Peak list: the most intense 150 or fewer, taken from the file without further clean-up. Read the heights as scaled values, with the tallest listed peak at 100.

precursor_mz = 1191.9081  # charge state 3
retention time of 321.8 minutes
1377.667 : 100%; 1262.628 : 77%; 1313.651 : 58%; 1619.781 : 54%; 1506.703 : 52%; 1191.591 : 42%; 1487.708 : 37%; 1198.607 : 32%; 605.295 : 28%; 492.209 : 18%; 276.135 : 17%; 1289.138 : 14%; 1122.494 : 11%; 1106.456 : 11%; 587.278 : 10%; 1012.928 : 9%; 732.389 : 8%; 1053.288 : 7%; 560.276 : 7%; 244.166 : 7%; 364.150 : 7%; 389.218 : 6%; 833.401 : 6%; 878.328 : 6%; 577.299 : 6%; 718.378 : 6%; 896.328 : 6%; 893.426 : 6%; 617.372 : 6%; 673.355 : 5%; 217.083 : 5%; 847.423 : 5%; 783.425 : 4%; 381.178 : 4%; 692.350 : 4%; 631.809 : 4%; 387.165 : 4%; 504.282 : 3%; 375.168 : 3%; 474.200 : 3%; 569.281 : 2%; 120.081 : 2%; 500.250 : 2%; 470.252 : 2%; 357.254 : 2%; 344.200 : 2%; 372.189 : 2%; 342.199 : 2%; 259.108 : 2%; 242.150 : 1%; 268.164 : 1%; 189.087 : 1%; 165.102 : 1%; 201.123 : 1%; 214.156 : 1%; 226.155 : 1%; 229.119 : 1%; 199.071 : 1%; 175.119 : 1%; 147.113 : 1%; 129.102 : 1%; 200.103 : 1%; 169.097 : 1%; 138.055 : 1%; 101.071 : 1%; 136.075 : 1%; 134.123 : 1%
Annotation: y1 +K (147.113), y2 +P (244.166), y3 +L (357.254), y4 +M[Oxidation] (504.282), y5 +L (617.372), y6 +D (732.389), y7 +D (847.423), y11 (1262.628), y11^2 (631.809), y12 +N[Deamidated] (1377.667), y13 +E (1506.703), y14 +L (1619.781), b2 +SE (217.083), b3 +F (364.150), b4 +Q (492.209), b5 +L (605.295), b6 +I (718.378), b7 +D (833.401), y1-H2O (129.102), y2-H2O (226.155), y7-CH4SO (783.425), y12-CH4SO (1313.651), b2-H2O (199.071), b4-H2O (474.200), b5-H2O (587.278), a2 (189.087), a5 (577.299), internal-LS (201.123), internal-QL-CO (214.156), internal-ID (229.119), internal-QL (242.150), internal-FQ (276.135), internal-C[Carbamidomethyl]TL (375.168), internal-FQL (389.218), imm(Q) (101.071), imm(F) (120.081)
Sequence: SEFQLIDLSDDGFC[Carbamidomethyl]TLLLEN[Deamidated]GETKDDLM[Oxidation]LPK
ID confidence: 98%
Could also be: none
Calculated monoisotopic mass: 3572.6790 Da; Precursor mass error: +6.6 ppm; Matched intensity: 69%; Bond coverage: 17 of 30; Source protein: Eukaryotic translation initiation factor 5A (BN1205_000540, A0A0F7V824); Position in protein: 89-119; Order not shown by the fragments: S1-E2, L8-L17, G21-K24

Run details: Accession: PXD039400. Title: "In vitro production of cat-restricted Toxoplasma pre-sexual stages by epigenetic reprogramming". Species in the dataset: Homo sapiens and Toxoplasma gondii RH. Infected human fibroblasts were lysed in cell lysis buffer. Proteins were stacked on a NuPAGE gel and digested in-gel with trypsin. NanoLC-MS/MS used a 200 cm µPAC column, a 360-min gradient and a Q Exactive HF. The sample: strain: RH AP2XII-1 mAID / AP2XI-2 mAID; material: infected human foreskin fibroblast cells; genotype: AP2XII-1 and AP2XI-2 conditional double knockdown (auxin-inducible degron); treatment: indole-3-acetic acid (AP2 depletion); time: 48 h; medium: DMEM with 10% fetal bovine serum. Digestion enzyme: trypsin. Mass spectrometer: Q Exactive HF.